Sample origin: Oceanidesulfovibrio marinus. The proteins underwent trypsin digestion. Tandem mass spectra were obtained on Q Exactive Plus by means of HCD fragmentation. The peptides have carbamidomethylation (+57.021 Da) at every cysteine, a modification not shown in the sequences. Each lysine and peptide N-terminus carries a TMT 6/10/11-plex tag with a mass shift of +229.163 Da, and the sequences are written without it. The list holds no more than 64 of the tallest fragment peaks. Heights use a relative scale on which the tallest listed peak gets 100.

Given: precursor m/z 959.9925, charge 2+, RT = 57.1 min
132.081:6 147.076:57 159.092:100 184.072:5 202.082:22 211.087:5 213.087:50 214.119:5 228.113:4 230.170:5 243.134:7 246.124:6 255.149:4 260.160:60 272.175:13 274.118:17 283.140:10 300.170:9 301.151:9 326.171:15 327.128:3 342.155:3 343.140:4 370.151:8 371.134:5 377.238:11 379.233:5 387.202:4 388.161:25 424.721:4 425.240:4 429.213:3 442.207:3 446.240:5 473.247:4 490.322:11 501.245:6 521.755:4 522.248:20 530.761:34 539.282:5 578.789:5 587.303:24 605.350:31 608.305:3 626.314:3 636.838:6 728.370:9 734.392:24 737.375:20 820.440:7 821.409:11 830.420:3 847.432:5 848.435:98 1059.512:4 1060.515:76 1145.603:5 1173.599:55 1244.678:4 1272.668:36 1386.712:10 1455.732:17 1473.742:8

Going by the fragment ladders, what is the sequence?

Charge 2+ and m/z 959.9925 put the neutral mass of the precursor at 1917.970 Da.

y series, read from the C-terminus, beginning at water plus a proton (19.018):
y1 147.076: +128.058 = Q
y2 260.160: +113.084 = L/I
y3 446.240: +186.080 = W
From the last y ion up to MH+: 1472.74 = an unassigned stretch

From a start of one proton (1.007), the b ions read from the N-terminal end:
b1 377.238: +376.231 = F with the terminal +229.16
b2 490.322: +113.084 = L/I
b3 605.350: +115.028 = D
b4 734.392: +129.042 = E
b5 848.435: +114.043 = N
b7 1060.515: +212.080 = maybe D + P; order not shown
b8 1173.599: +113.084 = L/I
b9 1272.668: +99.069 = V
b10 1386.712: +114.044 = N
b11 1473.742: +87.030 = S
Remaining mass between the last b ion and MH+ - H2O: 427.23 = an unassigned stretch

Combined: FLDEN{212.080}LVNSWLQ. These steps give only the mass of each gap. Any L could be I.

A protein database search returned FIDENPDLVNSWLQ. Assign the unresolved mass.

The gap of 212.080 is PD, calculated 212.080.
Calculated mass 1917.968 Da; observed 1917.970 Da.

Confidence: near certain
Identified fragments: 147.08 (y1 +Q) | 260.16 (y2 +L) | 446.24 (y3 +W) | 377.24 (b1 +F) | 490.32 (b2 +I) | 605.35 (b3 +D) | 734.39 (b4 +E) | 848.44 (b5 +N) | 1060.52 (b7 +PD) | 1173.60 (b8 +L) | 1272.67 (b9 +V) | 1386.71 (b10 +N) | 1473.74 (b11 +S) | 243.13 (y2-17) | 429.21 (y3-17) | 728.37 (y6-18) | 830.42 (b5-18) | 1455.73 (b11-18) | 820.44 (a5) | 1145.60 (a8) | 1244.68 (a9) | 184.07 (int(NS-18)) | 202.08 (int(NS)) | 213.09 (int(PD)) | 214.12 (int(VN)) | 246.12 (int(SW-28)) | 272.18 (int(WL-28)) | 274.12 (int(SW)) | 283.14 (int(VNS-18)) | 300.17 (int(WL)) | 301.15 (int(VNS)) | 326.17 (int(PDL)) | 327.13 (int(NPD)) | 370.15 (int(NSW-18)) | 387.20 (int(SWL)) | 388.16 (int(NSW)) | 425.24 (int(PDLV)) | 501.25 (int(NSWL)) | 539.28 (int(PDLVN)) | 626.31 (int(PDLVNS)) | 159.09 (immonium W) | 230.17 (cleaved tag)